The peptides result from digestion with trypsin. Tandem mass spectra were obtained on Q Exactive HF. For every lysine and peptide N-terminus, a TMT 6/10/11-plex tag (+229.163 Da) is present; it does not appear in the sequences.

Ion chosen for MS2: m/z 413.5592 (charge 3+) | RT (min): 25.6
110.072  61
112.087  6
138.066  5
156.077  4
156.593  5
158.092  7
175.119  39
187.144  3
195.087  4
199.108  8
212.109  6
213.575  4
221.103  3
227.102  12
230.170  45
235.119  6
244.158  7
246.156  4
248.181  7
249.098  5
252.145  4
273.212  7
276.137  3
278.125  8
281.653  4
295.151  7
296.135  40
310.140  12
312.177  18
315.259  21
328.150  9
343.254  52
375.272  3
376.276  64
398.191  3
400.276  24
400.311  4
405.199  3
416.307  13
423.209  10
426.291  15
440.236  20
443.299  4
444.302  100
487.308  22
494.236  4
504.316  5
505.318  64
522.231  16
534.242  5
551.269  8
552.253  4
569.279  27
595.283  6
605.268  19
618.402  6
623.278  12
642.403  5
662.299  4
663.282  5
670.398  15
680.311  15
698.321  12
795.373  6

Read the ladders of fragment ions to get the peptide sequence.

Neutral precursor mass: 1237.656 Da, from m/z 413.5592 at charge 3+.

The y series goes from the C-terminus, and its starting value is water plus a proton (19.018):
y1 175.119: +156.101 = R
y2 312.177: +137.058 = H
y3 440.236: +128.059 = Q
y4 569.279: +129.043 = E
y5 698.321: +129.042 = E
y6 795.373: +97.052 = P
Mass difference, last y ion to MH+: 443.29 = a gap that could be L/I + T, after taking off the terminal +229.16

Start at 1.007 (a proton) and follow the b series from the N-terminus:
b1 343.254: +342.247 = L/I with the terminal +229.16
b2 444.302: +101.048 = T
b4 670.398: +226.096 = a gap that could be E + P

The peptide comes out as LTPEEQHR, calculated mass 1237.662 Da. Note that the steps do not separate L from I.

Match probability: 99%
Ions assigned:
110.072,immonium H
112.087,immonium R-NH3
156.593,y2²⁺
158.092,y1-NH3
175.119,y1
199.108,int. TP
212.109,y3-NH3²⁺
227.102,int. PE
230.170,intact tag
276.137,y4-H2O²⁺
295.151,y2-NH3
310.140,int. TPE-H2O
312.177,y2
315.259,a1
328.150,int. TPE
343.254,b1
398.191,y6²⁺
416.307,a2
423.209,y3-NH3
426.291,b2-H2O
440.236,y3
444.302,b2
551.269,y4-H2O
552.253,y4-NH3
569.279,y4
642.403,a4
670.398,b4
680.311,y5-H2O
698.321,y5
795.373,y6